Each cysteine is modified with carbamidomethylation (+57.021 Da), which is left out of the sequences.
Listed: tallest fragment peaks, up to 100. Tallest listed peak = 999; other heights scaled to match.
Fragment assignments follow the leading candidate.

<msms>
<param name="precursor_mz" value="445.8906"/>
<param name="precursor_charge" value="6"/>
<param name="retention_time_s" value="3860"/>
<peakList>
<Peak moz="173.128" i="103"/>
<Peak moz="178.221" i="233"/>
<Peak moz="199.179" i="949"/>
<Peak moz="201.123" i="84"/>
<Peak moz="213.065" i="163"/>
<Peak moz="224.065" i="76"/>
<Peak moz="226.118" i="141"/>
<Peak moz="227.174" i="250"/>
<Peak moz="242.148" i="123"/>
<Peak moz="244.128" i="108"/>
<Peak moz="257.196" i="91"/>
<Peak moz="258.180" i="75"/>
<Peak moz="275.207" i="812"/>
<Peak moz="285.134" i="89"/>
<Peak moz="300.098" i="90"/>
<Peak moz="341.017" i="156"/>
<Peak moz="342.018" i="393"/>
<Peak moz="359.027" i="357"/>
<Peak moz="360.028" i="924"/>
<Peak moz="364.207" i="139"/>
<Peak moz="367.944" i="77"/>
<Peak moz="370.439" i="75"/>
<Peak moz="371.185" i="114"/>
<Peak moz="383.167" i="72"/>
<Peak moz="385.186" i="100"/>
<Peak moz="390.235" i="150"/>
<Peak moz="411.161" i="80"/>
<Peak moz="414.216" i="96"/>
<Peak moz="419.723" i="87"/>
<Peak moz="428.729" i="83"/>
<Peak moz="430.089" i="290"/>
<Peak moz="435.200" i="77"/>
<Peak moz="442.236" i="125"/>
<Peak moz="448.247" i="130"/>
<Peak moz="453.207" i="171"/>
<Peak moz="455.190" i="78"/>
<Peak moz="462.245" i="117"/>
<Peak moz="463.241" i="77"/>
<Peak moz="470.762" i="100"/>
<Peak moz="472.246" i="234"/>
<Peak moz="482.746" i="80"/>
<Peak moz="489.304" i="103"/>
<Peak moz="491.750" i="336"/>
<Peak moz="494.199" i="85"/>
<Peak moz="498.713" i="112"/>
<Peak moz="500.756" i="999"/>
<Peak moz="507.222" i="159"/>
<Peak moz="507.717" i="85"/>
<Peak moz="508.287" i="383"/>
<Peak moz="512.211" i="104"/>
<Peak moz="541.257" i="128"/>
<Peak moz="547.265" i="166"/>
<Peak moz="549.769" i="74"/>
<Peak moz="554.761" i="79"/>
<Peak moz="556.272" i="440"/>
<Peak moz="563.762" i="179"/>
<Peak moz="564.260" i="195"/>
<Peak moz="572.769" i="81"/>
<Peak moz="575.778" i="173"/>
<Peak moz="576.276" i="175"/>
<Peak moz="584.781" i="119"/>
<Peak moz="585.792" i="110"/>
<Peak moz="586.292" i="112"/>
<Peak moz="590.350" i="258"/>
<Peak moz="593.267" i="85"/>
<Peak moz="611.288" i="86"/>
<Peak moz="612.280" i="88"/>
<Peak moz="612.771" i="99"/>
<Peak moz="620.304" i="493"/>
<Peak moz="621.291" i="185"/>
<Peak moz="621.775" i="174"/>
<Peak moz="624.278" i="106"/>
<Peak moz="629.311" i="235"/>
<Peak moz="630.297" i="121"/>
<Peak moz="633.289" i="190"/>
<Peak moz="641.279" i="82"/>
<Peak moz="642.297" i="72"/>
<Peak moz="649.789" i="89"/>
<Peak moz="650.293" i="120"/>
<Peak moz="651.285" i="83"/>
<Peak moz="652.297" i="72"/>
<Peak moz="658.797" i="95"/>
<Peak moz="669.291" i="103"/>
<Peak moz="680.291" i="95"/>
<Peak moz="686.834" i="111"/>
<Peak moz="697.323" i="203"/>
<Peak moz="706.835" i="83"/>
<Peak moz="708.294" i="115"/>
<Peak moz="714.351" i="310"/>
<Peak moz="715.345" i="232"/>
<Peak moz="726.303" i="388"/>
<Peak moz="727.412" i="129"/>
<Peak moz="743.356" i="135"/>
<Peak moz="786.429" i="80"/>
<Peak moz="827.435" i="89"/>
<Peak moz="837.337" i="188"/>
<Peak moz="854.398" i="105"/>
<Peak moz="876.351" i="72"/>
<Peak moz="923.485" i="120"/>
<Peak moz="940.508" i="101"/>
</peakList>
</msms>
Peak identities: 275.21 y2 +KK, 390.24 y3 +D, 489.30 y4 +V, 590.35 y5 +T, 727.41 y6 +H, 364.21 y6²⁺, 428.73 y7²⁺ +E, 472.25 y8²⁺ +S, 500.76 y9²⁺ +G, 227.17 b2 +LI, 786.43 b6, 923.49 b7 +H, 462.25 b7²⁺, 585.79 b9²⁺ +W[Trp->Kynurenin]G, 629.31 b10²⁺ +S, 743.36 b12²⁺ +LD, 257.20 y2-H2O, 258.18 y2-NH3, 419.72 y7-H2O²⁺, 463.24 y8-H2O²⁺, 491.75 y9-H2O²⁺, 556.27 y10-NH3²⁺, 584.78 y11-NH3²⁺, 642.30 y12-NH3²⁺, 620.30 b10-H2O²⁺, 199.18 a2, 411.16 int GSEH, 453.21 int HTVD, 455.19 int SEHT, 586.29 b9²⁺ M+1
Rank 1: LIQFHFHW[Trp->Kynurenin]GSLDGQGSEHTVDKK
Confidence in the match: 85%
Other possibilities: none in contention
Modifications: oxidation to kynurenine on W8
Calculated mass: 2669.2986 Da
Mass error: +0.5 ppm
Backbone bonds with an ion: 14 of 22
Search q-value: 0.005
From protein: Carbonic anhydrase 2 (CA2, P00918)
Observed mass: 2669.300 Da

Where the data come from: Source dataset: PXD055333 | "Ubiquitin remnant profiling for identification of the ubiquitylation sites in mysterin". Material from Homo sapiens was analysed. Sample conditions: strain: HEK293T; material: cells; genotype: mysterin RZ finger mutant (H4509A) overexpression; extract: K-ε-GG ubiquitin remnant peptide enrichment. Enzymatic digestion was performed using trypsin. The instrument in this experiment was Orbitrap Fusion Lumos; ions were fragmented by HCD.